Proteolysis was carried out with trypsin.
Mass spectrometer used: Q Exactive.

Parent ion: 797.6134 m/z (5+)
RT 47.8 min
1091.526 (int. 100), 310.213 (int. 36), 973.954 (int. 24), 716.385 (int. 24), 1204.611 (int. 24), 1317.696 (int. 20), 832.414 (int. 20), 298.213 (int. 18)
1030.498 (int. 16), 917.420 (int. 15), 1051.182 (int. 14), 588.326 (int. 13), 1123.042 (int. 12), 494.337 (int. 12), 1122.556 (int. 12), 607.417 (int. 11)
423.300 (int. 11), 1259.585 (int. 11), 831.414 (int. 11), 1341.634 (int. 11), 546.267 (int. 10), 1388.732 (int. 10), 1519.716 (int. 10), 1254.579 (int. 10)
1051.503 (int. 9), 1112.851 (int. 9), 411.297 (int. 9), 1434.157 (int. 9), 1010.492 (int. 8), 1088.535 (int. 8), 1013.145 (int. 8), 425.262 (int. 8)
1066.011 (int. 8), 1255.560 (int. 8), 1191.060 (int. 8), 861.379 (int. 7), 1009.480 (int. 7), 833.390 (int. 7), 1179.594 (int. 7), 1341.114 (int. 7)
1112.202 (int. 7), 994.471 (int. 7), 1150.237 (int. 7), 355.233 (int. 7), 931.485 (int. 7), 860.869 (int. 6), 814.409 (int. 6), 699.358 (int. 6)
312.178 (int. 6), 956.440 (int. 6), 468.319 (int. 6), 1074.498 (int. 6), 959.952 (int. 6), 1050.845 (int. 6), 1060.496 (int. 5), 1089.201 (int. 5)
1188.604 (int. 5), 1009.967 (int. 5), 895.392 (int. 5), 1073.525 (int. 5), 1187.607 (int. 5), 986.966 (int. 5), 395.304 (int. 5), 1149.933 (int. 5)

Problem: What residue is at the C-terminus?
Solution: The residue is arginine (R).

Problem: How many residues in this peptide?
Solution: 33 residues in total.

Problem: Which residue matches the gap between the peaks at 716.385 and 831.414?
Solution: The two peaks differ by 115.029; this matches aspartate (D), residue mass 115.027.

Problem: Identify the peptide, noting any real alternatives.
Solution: NIPVILALIGIWYHNFFGC(+57.02)ETHALLPYDQYLHR [near certain]

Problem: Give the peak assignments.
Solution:
int. ILA 298.213
int. IPV 310.213
y2 312.178
int. ALIG 355.233
int. ILAL 411.297
y3 425.262
int. PVILA 494.337
y8++ 546.267
y4 588.326
int. PVILAL 607.417
y5-NH3 699.358
y5 716.385
y6 831.414
y22+++ 956.440
y16++ 986.966
y7 994.471
y24+++ 1013.145
y25+++ 1050.845
y25+++ iso1 1051.182
y17-H2O++ 1051.503
y17++ 1060.496
y8-H2O 1073.525
y8-NH3 1074.498
y26+++ 1088.535
y8 1091.526
y27+++ 1112.202
b20++ 1179.594
y29+++ 1187.607
y19++ 1191.060
y9 1204.611
y20++ 1259.585
y10 1317.696
y21++ 1341.114
y11 1388.732
y22++ 1434.157

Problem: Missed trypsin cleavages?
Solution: There are none.

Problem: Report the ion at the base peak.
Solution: The ion observed at m/z 1091.526 is y8. It represents the last 8 residues (PYDQYLHR), charge 1+.

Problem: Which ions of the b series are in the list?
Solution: b20.

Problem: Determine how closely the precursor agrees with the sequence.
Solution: Error in ppm: -1.0 (calculated m/z 797.6142).